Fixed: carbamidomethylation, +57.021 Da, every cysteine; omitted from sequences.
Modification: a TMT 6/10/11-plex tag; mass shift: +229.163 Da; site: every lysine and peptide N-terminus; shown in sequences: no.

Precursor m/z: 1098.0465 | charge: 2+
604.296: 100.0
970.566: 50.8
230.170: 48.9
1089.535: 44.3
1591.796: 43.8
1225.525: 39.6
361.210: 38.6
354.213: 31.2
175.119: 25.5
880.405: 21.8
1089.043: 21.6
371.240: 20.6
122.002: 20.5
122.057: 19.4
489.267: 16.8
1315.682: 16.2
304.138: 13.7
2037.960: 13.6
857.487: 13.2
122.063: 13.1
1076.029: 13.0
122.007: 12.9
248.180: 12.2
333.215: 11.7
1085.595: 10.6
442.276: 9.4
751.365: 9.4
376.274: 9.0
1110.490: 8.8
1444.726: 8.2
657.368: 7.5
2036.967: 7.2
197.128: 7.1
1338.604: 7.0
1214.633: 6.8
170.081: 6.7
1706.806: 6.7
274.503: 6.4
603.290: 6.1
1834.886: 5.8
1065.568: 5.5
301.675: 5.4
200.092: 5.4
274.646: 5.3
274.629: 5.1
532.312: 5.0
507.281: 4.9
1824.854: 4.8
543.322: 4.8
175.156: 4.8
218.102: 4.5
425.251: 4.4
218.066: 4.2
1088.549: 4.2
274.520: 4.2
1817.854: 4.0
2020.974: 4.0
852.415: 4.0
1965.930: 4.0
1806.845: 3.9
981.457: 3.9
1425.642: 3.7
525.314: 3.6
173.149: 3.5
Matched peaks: 175.119 -> y1 | 371.240 -> y3 | 442.276 -> y4 | 543.322 -> y5 | 657.368 -> y6 | 857.487 -> y8 | 970.566 -> y9 | 1085.595 -> y10 | 1214.633 -> y11 | 1315.682 -> y12 | 1444.726 -> y13 | 1591.796 -> y14 | 1706.806 -> y15 | 1834.886 -> y16 | 361.210 -> b1 | 489.267 -> b2 | 604.296 -> b3 | 751.365 -> b4 | 880.405 -> b5 | 981.457 -> b6 | 1110.490 -> b7 | 1225.525 -> b8 | 1338.604 -> b9 | 1425.642 -> b10 | 1824.854 -> b14 | 2020.974 -> b16 | 354.213 -> y3-NH3 | 425.251 -> y4-NH3 | 525.314 -> y5-H2O | 1817.854 -> y16-NH3 | 1806.845 -> b14-H2O | 333.215 -> a1 | 852.415 -> a5 | 1089.043 -> precursor-H2O(2+) | 1089.535 -> precursor-NH3(2+) | 197.128 -> PV internal | 230.170 -> tag ion
Peptide call: MQDFETEDISLNTAPVR (50%) or MQDFETEDLSLNTAPVR (50%)
The sequence fits with Ile and with Leu.
Observed mass: 2194.078 Da

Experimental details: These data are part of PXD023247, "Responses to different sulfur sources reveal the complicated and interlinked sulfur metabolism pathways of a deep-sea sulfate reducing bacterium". Sample source (organism): Oceanidesulfovibrio marinus. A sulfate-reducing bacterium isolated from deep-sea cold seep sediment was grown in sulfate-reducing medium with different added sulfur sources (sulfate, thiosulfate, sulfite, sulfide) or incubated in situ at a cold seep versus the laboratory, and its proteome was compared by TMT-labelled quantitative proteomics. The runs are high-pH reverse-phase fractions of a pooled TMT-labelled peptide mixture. The sample: run type: fraction series; strain: CS1; material: cells. The digest was prepared with trypsin. For these measurements the instrument was Q Exactive Plus and fragmentation was done by HCD.